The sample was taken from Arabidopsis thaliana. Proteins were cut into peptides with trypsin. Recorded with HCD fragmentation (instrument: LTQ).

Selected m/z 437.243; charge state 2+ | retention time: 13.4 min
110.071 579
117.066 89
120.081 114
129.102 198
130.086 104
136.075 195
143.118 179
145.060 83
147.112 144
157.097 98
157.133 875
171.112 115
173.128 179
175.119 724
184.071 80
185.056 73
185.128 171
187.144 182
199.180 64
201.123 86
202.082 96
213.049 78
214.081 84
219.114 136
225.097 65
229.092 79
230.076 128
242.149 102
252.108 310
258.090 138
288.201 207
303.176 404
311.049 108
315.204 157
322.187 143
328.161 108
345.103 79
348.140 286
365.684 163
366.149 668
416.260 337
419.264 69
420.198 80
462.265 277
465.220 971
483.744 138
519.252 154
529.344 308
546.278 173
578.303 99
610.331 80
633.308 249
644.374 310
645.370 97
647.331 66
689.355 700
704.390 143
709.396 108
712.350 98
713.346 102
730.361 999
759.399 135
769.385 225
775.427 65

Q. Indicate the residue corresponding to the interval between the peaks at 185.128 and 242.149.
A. The spacing comes out at 57.021. That corresponds to glycine (G), residue mass 57.021.

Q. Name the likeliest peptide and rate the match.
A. AIGLTDQR
ID confidence: 0.98

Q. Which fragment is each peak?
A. y1+ +R at 175.119, y2+ +Q at 303.176, y4+ +TD at 519.252, y6+ +GL at 689.355, b2+ +AI at 185.128, b3+ +G at 242.149, a2+ at 157.133
Probable co-eluting peptide: HNNVIPSSHFR/3 at m/z 436.56, with b2+ at 252.108, y2+ at 322.187, b3+ at 366.149, b4+ at 465.220, y4+ at 546.278, b5+ at 578.303, y5+ at 633.308, y6+ at 730.361